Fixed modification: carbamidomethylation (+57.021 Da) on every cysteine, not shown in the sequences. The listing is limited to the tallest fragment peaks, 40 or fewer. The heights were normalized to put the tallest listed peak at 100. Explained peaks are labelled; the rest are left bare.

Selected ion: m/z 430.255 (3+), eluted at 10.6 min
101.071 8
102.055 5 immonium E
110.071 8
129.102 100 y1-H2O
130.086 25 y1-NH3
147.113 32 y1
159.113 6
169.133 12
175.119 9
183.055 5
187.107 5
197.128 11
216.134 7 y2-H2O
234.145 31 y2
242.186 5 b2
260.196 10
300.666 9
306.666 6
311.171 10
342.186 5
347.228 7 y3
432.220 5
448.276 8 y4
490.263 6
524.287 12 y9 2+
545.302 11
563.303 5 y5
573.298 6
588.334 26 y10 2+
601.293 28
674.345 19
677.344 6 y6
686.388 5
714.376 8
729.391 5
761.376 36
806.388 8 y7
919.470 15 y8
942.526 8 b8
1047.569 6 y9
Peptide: IKKLENDTISK, probability 0.99
Monoisotopic mass: 1287.7398 Da
Backbone bonds with an ion: 10 of 10
Source protein: Coiled-coil domain-containing protein 6 (CCDC6, Q16204)
Residues: 178-188
Neutral mass: 1287.743 Da
Residues the ladder does not order: none

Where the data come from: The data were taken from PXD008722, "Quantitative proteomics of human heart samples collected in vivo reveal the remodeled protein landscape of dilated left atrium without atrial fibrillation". Biological source: Homo sapiens. Conditions of this sample: material: right atrium biopsy; clinical group: mitral valve regurgitation; fraction: 11. Cleaved with trypsin. Run on Q Exactive, fragmented with HCD.